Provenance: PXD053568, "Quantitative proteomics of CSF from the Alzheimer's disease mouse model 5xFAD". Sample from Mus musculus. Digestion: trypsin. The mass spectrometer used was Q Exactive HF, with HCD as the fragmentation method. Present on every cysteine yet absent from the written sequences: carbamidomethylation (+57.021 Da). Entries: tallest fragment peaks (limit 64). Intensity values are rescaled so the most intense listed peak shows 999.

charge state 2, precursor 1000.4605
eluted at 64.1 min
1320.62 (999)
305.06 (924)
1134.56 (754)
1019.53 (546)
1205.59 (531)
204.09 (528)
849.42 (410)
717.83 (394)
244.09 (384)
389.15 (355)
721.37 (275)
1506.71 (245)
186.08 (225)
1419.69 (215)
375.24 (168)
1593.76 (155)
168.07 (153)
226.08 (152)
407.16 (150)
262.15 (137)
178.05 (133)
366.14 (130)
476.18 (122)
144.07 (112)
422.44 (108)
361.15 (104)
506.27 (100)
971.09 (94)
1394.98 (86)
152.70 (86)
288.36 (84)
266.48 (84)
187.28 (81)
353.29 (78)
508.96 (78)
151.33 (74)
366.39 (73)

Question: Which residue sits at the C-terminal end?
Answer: Arginine, written R.

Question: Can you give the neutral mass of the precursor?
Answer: Computed: 1998.906 Da. Method: (m/z − 1.00728) × 2.

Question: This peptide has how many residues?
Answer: Its length is 18 residues.

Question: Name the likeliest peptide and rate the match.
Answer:
  ENYSSVDAN[Deamidated]GIQSQMLSR | secure, 99%

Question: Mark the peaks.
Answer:
226.08	b2-H2O
244.09	b2
262.15	y2
375.24	y3
389.15	b3-H2O
407.16	b3
476.18	b4-H2O
506.27	y4
721.37	y6
849.42	y7
1019.53	y9
1134.56	y10
1205.59	y11
1320.62	y12
1419.69	y13
1506.71	y14
1593.76	y15

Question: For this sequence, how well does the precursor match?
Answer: The calculated m/z equals 1000.4549; accordingly, the error equals +5.6 ppm.

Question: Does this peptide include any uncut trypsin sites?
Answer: There are none.

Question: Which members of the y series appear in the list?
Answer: y2, y3, y4, y6, y7, y9, y10, y11, y12, y13, y14 and y15.

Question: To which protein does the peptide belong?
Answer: Cochlin (Coch, Q62507), residues 101 to 118.